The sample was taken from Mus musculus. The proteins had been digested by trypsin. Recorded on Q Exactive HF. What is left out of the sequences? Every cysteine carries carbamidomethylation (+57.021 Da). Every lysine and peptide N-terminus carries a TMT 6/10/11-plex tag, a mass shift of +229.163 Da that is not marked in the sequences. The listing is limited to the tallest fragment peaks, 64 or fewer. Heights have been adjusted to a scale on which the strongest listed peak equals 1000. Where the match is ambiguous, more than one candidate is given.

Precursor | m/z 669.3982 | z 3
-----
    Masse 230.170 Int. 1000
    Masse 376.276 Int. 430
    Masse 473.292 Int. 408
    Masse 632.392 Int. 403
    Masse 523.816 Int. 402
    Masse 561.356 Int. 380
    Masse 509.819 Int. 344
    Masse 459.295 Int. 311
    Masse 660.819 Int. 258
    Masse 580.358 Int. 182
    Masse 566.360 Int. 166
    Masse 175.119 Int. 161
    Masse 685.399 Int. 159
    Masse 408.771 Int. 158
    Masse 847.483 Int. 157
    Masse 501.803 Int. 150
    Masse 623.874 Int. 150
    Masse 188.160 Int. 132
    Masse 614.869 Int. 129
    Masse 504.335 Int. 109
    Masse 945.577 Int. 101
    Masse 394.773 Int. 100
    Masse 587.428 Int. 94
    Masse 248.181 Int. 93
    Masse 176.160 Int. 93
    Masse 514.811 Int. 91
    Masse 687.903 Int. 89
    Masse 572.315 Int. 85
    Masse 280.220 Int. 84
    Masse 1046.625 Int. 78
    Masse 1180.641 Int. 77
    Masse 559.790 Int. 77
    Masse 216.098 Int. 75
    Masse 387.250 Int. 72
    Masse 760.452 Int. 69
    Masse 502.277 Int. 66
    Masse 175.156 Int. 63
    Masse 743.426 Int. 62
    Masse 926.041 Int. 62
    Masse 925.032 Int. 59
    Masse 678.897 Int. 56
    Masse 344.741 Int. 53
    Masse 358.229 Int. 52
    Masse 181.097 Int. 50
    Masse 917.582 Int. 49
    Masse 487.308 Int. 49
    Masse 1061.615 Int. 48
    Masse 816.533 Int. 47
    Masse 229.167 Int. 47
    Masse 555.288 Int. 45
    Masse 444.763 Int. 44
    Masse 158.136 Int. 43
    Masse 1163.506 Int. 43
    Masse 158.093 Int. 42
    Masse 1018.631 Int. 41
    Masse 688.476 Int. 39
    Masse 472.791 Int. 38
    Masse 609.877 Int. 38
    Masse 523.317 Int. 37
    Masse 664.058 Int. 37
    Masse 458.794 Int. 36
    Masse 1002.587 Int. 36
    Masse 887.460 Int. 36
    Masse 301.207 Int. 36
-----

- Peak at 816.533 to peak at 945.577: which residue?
  The match is glutamate (E): gap 129.044, residue mass 129.043.

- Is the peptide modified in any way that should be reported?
  No, none.

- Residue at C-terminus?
  Lysine, K.

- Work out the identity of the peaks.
  376.276 (y1) | 504.335 (y2) | 561.356 (y3) | 632.392 (y4) | 760.452 (y5) | 847.483 (y6) | 1061.615 (y8) | 587.428 (b1) | 688.476 (b2) | 344.741 (b2^2+) | 816.533 (b3) | 408.771 (b3^2+) | 945.577 (b4) | 473.292 (b4^2+) | 1046.625 (b5) | 523.816 (b5^2+) | 580.358 (b6^2+) | 623.874 (b7^2+) | 687.903 (b8^2+) | 487.308 (y2-NH3) | 743.426 (y5-NH3) | 514.811 (b5-H2O^2+) | 614.869 (b7-H2O^2+) | 678.897 (b8-H2O^2+) | 917.582 (a4) | 1018.631 (a5) | 216.098 (int SQ) | 230.170 (tag ion)

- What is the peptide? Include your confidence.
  {"KTQETLSQAGQK": "99%"}